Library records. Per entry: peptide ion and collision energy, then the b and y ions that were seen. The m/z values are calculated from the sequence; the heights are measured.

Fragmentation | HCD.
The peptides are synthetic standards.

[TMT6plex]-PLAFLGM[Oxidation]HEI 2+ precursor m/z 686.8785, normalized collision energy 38
(132.102 30) y1 / (398.203 270) y3 /
(440.307 150) b2 / (511.344 350) b3 /
(556.810 120) b8^2 / (621.331 110) b9^2 /
(658.413 530) b4 / (771.497 300) b5 /
(828.518 1000) b6 / (975.553 340) b7

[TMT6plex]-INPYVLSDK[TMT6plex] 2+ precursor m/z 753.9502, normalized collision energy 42
(343.254 790) b1 / (376.276 1000) y1 /
(457.297 780) b2 / (491.303 140) y2 /
(554.350 130) b3 / (578.335 370) y3 /
(691.419 300) y4 / (717.413 280) b4 /
(790.487 160) y5 / (816.482 180) b5 /
(929.566 50) b6 / (953.551 50) y6 /
(1050.603 180) y7 / (1164.646 40) y8

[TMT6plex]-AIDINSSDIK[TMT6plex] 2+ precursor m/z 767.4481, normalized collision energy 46
(301.207 790) b1 / (376.276 290) y1 /
(414.291 190) b2 / (489.360 240) y2 /
(529.318 1000) b3 / (604.387 30) y3 /
(642.402 90) b4 / (691.419 20) y4 /
(756.445 60) b5 / (778.451 20) y5 /
(892.494 20) y6 / (1005.578 20) y7 /
(1045.536 50) b8

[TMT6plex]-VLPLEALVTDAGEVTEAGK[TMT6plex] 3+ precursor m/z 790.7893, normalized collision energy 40
(329.239 140) b1 / (376.276 480) y1 /
(433.297 440) y2 / (442.323 360) b2 /
(504.334 470) y3 / (633.377 210) y4 /
(652.460 220) b4 / (734.425 570) y5 /
(781.502 450) b5 / (833.493 160) y6 /
(852.539 1000) b6 / (965.623 490) b7 /
(1019.557 130) y8 / (1064.692 210) b8 /
(1090.594 50) y9 / (1205.621 50) y10 /
(1306.669 60) y11 / (1351.803 60) b11

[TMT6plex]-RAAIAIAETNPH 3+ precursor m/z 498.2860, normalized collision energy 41
(156.077 1000) y1 / (193.639 20) b1^2 /
(253.130 580) y2 / (264.676 90) b3^2 /
(321.218 120) b4^2 / (356.737 520) b5^2 /
(367.172 30) y3 / (386.271 40) b1 /
(413.279 720) b6^2 / (448.798 850) b7^2 /
(457.308 40) b2 / (468.220 40) y4 /
(513.319 950) b8^2 / (528.346 70) b3 /
(563.843 280) b9^2 / (620.864 150) b10^2 /
(641.430 130) b4 / (668.300 40) y6 /
(712.467 430) b5 / (825.551 200) b6 /
(896.588 150) b7 / (1025.630 120) b8

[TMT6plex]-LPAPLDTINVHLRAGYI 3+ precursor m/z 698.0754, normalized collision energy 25
(511.344 500) b3 / (579.325 500) y5 /
(628.859 1000) y11^2 / (700.909 500) b11^2 /
(829.468 1000) y7 / (836.508 500) b6 /
(1042.579 500) y9

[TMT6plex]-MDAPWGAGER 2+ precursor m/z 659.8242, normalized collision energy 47
(175.119 500) y1 / (304.162 30) y2 /
(361.211 130) b1 / (432.220 50) y4 /
(476.238 1000) b2 / (489.242 90) y5 /
(547.275 460) b3 / (644.328 70) b4 /
(675.321 40) y6 / (772.374 80) y7 /
(830.407 20) b5 / (843.411 260) y8 /
(887.428 50) b6 / (958.465 20) b7

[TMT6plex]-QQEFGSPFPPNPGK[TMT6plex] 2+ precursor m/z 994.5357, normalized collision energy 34
(358.229 220) b1 / (376.276 190) y1 /
(433.297 40) y2 / (486.287 150) b2 /
(530.350 920) y3 / (615.330 310) b3 /
(644.393 110) y4 / (741.446 200) y5 /
(762.398 180) b4 / (819.420 200) b5 /
(838.498 1000) y6 / (906.452 450) b6 /
(1003.505 40) b7 / (1082.620 160) y8 /
(1150.573 340) b8 / (1169.652 30) y9 /
(1226.673 50) y10 / (1247.626 10) b9 /
(1373.741 20) y11 / (1458.721 60) b11

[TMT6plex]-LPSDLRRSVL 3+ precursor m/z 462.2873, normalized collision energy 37
(132.102 70) y1 / (231.170 20) y2 /
(315.706 530) y5^2 / (343.254 320) b1 /
(372.248 1000) y6^2 / (456.279 20) b6^2 /
(474.303 30) y4 / (521.804 90) y9^2 /
(527.339 30) b3 / (642.366 420) b4

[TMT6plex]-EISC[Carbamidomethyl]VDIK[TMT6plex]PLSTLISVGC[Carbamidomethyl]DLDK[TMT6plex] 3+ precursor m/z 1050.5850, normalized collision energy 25
(376.276 667) y1 / (604.387 333) y3 /
(702.402 500) b8^2 / (807.470 167) b10^2 /
(933.455 500) b6 / (936.466 833) y6 /
(958.052 500) b13^2 / (1014.594 1000) b14^2 /
(1035.534 167) y7 / (1058.110 333) b15^2 /
(1107.645 500) b16^2 / (1109.150 667) y16^2 /
(1122.566 500) y8 / (1136.155 167) b17^2 /
(1216.171 167) b18^2 / (1235.650 167) y9 /
(1273.684 333) b19^2 / (1348.734 333) y10 /
(1387.740 500) b21^2

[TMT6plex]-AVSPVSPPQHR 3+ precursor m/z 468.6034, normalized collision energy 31
(175.119 100) y1 / (269.148 100) y4^2 /
(301.207 40) b1 / (312.178 30) y2 /
(317.675 380) y5^2 / (361.191 60) y6^2 /
(400.276 130) b2 / (440.236 40) y3 /
(487.308 1000) b3 / (537.289 680) y4 /
(584.361 20) b4 / (634.342 750) y5 /
(683.429 370) b5 / (721.374 740) y6 /
(770.461 240) b6 / (820.442 60) y7 /
(917.495 10) y8

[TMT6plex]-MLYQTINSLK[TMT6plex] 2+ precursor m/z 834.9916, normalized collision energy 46
(361.211 1000) b1 / (376.276 320) y1 /
(474.295 590) b2 / (489.360 100) y2 /
(576.392 90) y3 / (637.358 280) b3 /
(690.435 100) y4 / (765.417 220) b4 /
(803.519 30) y5 / (866.464 90) b5 /
(904.567 20) y6 / (979.548 20) b6 /
(1093.591 20) b7

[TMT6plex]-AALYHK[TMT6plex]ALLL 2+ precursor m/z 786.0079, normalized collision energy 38
(301.207 390) b1 / (372.244 490) b2 /
(485.328 530) b3 / (571.858 750) b6^2 /
(607.377 1000) b7^2 / (648.392 420) b4 /
(663.919 920) b8^2 / (720.461 430) b9^2 /
(785.451 250) b5 / (923.624 220) y6 /
(1086.687 120) y7 / (1142.709 50) b6 /
(1199.771 70) y8